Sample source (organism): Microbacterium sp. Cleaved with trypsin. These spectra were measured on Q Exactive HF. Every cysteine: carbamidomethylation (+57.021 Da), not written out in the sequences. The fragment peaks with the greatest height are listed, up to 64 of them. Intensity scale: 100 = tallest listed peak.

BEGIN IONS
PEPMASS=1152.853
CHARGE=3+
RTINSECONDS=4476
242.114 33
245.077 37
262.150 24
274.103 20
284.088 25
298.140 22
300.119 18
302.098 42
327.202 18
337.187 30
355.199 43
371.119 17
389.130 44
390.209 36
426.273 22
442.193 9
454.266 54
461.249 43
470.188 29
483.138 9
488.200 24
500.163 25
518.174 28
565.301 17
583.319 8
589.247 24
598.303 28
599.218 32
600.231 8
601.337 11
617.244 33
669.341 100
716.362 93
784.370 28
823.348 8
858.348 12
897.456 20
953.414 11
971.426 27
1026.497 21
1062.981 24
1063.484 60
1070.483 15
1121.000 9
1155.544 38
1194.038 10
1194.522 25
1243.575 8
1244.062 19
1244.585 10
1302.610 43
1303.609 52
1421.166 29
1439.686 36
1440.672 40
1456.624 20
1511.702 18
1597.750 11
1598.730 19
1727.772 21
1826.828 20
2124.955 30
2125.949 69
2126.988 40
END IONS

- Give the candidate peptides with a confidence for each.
  * VSEGDEPGSLVFDPSDVESAHFEEIDAHAGASR (0.99)

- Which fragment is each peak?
  242.114 is internal PGS, 262.150 is y2, 274.103 is internal SEG, 284.088 is internal EGD-18, 298.140 is b3-18, 300.119 is internal DPS, 302.098 is internal EGD, 355.199 is internal PGSL, 389.130 is internal SEGD, 390.209 is y4, 454.266 is internal PGSLV, 461.249 is y5, 470.188 is b5-18, 488.200 is b5, 589.247 is a6, 598.303 is y6, 601.337 is internal PGSLVF, 617.244 is b6, 669.341 is y7, 784.370 is y8, 858.348 is b9, 897.456 is y9, 953.414 is b10-18, 971.426 is b10, 1026.497 is y10, 1062.981 is y20^2+, 1070.483 is b11, 1155.544 is y11, 1194.038 is y22^2+, 1243.575 is y23^2+, 1302.610 is y12, 1303.609 is y12 isotope, 1439.686 is y13, 1597.750 is y15, 2124.955 is y20, 2125.949 is y20 isotope

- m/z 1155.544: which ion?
  The m/z 1155.544 peak is y11, meaning the last 11 residues (EEIDAHAGASR), charge 1+.

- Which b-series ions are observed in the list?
  b5, b6, b9, b10 and b11.

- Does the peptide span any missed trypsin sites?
  None were missed.